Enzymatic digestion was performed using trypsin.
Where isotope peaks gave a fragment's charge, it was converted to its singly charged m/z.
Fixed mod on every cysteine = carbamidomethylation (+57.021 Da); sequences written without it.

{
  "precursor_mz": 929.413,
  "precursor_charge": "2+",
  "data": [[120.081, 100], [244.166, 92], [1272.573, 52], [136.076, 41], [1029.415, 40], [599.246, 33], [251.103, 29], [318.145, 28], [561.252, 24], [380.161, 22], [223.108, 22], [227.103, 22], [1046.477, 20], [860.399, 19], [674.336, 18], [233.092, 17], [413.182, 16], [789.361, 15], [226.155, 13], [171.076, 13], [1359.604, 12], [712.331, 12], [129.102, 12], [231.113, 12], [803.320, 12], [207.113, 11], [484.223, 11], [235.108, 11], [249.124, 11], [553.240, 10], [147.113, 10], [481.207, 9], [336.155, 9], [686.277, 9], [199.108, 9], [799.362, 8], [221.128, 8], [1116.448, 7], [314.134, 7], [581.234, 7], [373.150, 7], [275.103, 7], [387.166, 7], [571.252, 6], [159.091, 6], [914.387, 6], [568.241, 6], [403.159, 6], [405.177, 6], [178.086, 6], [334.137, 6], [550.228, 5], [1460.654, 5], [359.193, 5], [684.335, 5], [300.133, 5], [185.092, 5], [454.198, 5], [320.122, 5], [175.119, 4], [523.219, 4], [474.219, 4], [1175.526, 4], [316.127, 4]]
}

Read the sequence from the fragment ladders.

The precursor ion at m/z 929.413 carries charge 2+, so its neutral mass is 1856.811 Da.

y series, C-terminal residue first, counted from water plus a proton (19.018):
y1 147.113: +128.095 = K
y2 244.166: +97.053 = P
y3 359.193: +115.027 = D
y4 474.219: +115.026 = D
y5 561.252: +87.033 = S
y6 674.336: +113.084 = L/I
y7 789.361: +115.025 = D
y8 860.399: +71.038 = A
y9 1046.477: +186.078 = W
y10 1175.526: +129.049 = E
y11 1272.573: +97.047 = P
y12 1359.604: +87.031 = S
y13 1460.654: +101.050 = T
Remainder from the last y ion to MH+: 397.16 = residues left unassigned

From these steps alone: <397.16>TSPEWADLSDDPK. Mass does not tell L from I, so L stands for either.

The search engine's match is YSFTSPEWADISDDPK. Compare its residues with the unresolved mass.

Gap 397.16 -> YSF (397.164)
Peptide mass: 1856.810 Da (calculated).

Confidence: 0.99
Marked peaks:
120.081 imm(F)
129.102 y1-H2O
136.076 imm(Y)
147.113 y1
159.091 imm(W)
185.092 int SP
199.108 int PE-CO
207.113 int SF-CO
221.128 int FT-CO
223.108 a2
226.155 y2-H2O
227.103 int PE
231.113 int FT-H2O
233.092 b2-H2O
235.108 int SF
244.166 y2
249.124 int FT
251.103 b2
314.134 int SPE
316.127 int EW
318.145 int SFT-H2O
336.155 int SFT
359.193 y3
373.150 int WAD
380.161 b3-H2O
387.166 int EWA
413.182 int PEW
474.219 y4
481.207 b4-H2O
484.223 int PEWA
561.252 y5
568.241 b5-H2O
599.246 int PEWAD
674.336 y6
712.331 int PEWADI
789.361 y7
860.399 y8
1046.477 y9
1175.526 y10
1272.573 y11
1359.604 y12
1460.654 y13